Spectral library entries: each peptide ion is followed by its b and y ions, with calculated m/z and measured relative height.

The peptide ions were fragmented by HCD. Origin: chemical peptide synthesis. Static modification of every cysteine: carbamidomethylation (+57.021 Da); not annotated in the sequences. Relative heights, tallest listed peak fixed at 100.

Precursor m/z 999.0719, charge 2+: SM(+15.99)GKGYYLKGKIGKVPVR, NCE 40
175.119 36 y1+
235.075 14 b2+
292.096 6 b3+
371.240 55 y3+
420.191 2 b4+
470.309 15 y4+
477.213 5 b5+
541.364 3 y10++
598.404 7 y5+
655.425 36 y6+
679.438 3 y12++
768.509 30 y7+
789.480 6 y14++
853.527 4 y15++
882.038 5 y16++
896.604 16 y8+
953.625 100 y9+
1081.720 74 y10+
1194.804 51 y11+
1357.868 38 y12+
1520.931 12 y13+
1577.953 29 y14+
1763.069 3 y16+

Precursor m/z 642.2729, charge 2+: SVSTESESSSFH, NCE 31
156.077 41 y1+
187.108 92 b2+
274.140 19 b3+
303.145 17 y2+
375.187 2 b4+
390.177 16 y3+
455.183 2 y8++
477.209 20 y4+
504.230 2 b5+
505.707 4 y9++
549.223 3 y10++
564.241 39 y5+
693.284 20 y6+
780.316 82 y7+
909.358 45 y8+
1010.406 30 y9+
1097.438 100 y10+

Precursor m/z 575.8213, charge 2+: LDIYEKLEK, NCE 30
147.113 17 y1+
229.118 46 b2+
276.155 7 y2+
342.202 15 b3+
389.239 10 y3+
405.224 8 y6++
461.766 59 y7++
517.334 19 y4+
519.279 35 y8++
634.308 4 b5+
646.377 37 y5+
762.403 6 b6+
809.440 100 y6+
875.487 5 b7+
922.524 47 y7+
1004.530 9 b8+
1037.551 38 y8+

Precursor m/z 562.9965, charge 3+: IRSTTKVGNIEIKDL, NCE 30
132.102 40 y1+
247.129 100 y2+
375.224 60 y3+
393.745 60 b7++
422.256 40 b8++
479.277 20 b9++
488.308 40 y4+
535.819 30 b10++
559.320 50 b5+
600.341 90 b11++
617.350 40 y5+
656.883 90 b12++
687.415 80 b6+
720.930 90 b13++
730.435 20 y6+
778.444 40 b14++
786.483 10 b7+
787.449 50 y14++
844.477 10 y7+
901.499 40 y8+

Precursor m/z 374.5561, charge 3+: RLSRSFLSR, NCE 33
175.119 53 y1+
257.166 16 b4++
261.655 2 y4++
262.151 35 y2+
270.192 10 b2+
300.682 7 b5++
357.224 17 b3+
374.217 15 b6++
375.235 100 y3+
383.222 2 y6++
426.738 24 y7++
430.759 10 b7++
474.275 17 b8++
483.280 65 y8++
513.326 2 b4+
522.303 27 y4+
609.336 28 y5+

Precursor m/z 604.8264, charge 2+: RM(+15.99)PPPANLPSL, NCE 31
132.102 4 y1+
219.134 14 y2+
304.144 12 b2+
316.187 100 y3+
333.673 5 b6++
390.695 10 b7++
401.197 1 b3+
429.271 6 y4+
447.237 13 b8++
495.763 2 b9++
666.339 14 b6+
780.382 56 b7+
893.466 73 b8+
905.509 4 y9+
1077.551 2 b10+

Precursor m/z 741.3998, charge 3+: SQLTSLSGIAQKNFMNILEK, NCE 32
147.113 9 y1+
216.098 100 b2+
276.155 9 y2+
329.182 14 b3+
389.239 11 y3+
430.230 4 b4+
502.324 2 y4+
517.262 1 b5+
616.366 5 y5+
668.358 6 y11++
724.900 2 y12++
747.407 5 y6+
753.411 10 y13++
796.927 20 y14++
853.469 11 y15++
894.475 7 y7+
896.985 22 y16++
947.509 43 y17++
1004.051 39 y18++
1008.518 10 y8+
1136.613 6 y9+
1264.672 4 y10+
1335.709 10 y11+